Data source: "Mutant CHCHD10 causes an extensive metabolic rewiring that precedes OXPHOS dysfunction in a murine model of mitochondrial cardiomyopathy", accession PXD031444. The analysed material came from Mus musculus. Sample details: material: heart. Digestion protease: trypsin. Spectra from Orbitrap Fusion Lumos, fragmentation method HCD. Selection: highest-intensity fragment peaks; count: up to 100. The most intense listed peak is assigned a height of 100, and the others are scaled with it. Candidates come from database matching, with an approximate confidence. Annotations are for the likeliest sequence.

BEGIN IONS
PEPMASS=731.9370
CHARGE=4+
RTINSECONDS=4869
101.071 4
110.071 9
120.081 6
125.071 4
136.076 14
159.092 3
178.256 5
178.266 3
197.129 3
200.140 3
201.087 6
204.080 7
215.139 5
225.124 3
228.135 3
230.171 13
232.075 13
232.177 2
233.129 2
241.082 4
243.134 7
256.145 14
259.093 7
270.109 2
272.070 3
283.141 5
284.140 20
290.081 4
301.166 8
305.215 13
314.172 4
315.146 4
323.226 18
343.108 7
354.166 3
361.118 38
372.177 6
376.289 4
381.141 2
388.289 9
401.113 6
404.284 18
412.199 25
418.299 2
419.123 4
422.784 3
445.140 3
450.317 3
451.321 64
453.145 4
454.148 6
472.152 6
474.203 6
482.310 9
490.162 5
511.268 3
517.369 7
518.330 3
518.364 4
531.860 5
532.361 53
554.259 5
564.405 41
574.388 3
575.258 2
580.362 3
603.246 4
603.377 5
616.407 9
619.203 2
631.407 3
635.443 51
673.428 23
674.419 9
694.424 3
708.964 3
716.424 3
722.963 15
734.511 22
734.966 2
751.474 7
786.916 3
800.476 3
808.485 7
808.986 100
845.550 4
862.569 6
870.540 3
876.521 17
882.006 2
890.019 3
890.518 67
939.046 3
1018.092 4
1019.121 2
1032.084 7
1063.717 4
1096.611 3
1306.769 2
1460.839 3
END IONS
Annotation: 451.321 -> y(1)+ | 564.405 -> y(2)+ | 635.443 -> y(3)+ | 734.511 -> y(4)+ | 862.569 -> y(5)+ | 404.284 -> b(1)+ | 517.369 -> b(2)+ | 574.388 -> b(3)+ | 631.407 -> b(4)+ | 1063.717 -> b(5)+ | 532.361 -> b(5)++ | 616.407 -> b(7)++ | 673.428 -> b(8)++ | 722.963 -> b(9)++ | 751.474 -> b(10)++ | 808.986 -> b(11)++ | 890.518 -> b(12)++ | 939.046 -> b(13)++ | 1032.084 -> b(14)++ | 845.550 -> y(5)-NH3+ | 800.476 -> b(11)-NH3++ | 882.006 -> b(12)-NH3++ | 376.289 -> a(1)+ | 200.140 -> internal QV-CO | 228.135 -> internal QV | 256.145 -> internal PW-CO | 283.141 -> internal PAN | 284.140 -> internal PW | 315.146 -> internal WQ | 412.199 -> internal PWQ | 511.268 -> internal PWQV | 554.259 -> internal PANVGD | 101.071 -> imm(Q) | 136.076 -> imm(Y) | 159.092 -> imm(W) | 305.215 -> tag ion
Rank 1: (+304.21)-VIGGK(+304.21)PANVGDYPWQVAIK(+304.21)
How sure: very high
Calculated monoisotopic mass: 2923.7105 Da
Precursor mass error: +2.9 ppm
Explained intensity: 64%
Bonds covered: 17 of 18
Protein: Complement factor I (Cfi, Q61129)
Position in protein: 361-379
Taxon: Mus musculus